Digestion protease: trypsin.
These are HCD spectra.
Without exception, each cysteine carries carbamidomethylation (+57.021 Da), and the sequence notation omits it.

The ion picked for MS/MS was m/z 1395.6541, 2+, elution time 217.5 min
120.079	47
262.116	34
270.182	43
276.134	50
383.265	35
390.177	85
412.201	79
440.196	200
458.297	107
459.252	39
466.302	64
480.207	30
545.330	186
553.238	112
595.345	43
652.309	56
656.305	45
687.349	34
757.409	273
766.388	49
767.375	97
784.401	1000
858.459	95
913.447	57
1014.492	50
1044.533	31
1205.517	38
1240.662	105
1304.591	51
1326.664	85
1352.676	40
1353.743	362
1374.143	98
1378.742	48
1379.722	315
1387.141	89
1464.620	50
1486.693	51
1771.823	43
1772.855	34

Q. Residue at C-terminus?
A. It is lysine (K).

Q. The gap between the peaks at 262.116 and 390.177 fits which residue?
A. The spacing of 128.061 matches glutamine (Q), whose residue mass is 128.059.

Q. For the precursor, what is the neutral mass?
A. Mass (neutral) 2789.294 Da, computed as (m/z − 1.00728) × 2.

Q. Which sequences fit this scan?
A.
1. [Carbamyl]-AFQYVETHGEVCPANWTPDSPTIK	high

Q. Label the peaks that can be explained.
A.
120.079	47 Imm-F
262.116	34 b2
270.182	43 none
276.134	50 none
383.265	35 none
390.177	85 b3
412.201	79 none
440.196	200 none
458.297	107 y4
459.252	39 none
466.302	64 none
480.207	30 none
545.330	186 y5
553.238	112 b4
595.345	43 none
652.309	56 b5
656.305	45 none
687.349	34 none
757.409	273 y7
766.388	49 none
767.375	97 none
784.401	1000 none
858.459	95 y8
913.447	57 none
1014.492	50 none
1044.533	31 y9
1205.517	38 b10
1240.662	105 none
1304.591	51 b11
1326.664	85 y12
1352.676	40 none
1353.743	362 none
1374.143	98 none
1378.742	48 none
1379.722	315 none
1387.141	89 precursor-NH3++
1464.620	50 b12
1486.693	51 y13
1771.823	43 y16
1772.855	34 none

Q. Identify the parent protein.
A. Thioredoxin-dependent peroxide reductase, mitochondrial (PRDX3, P30048), residues 218 to 241.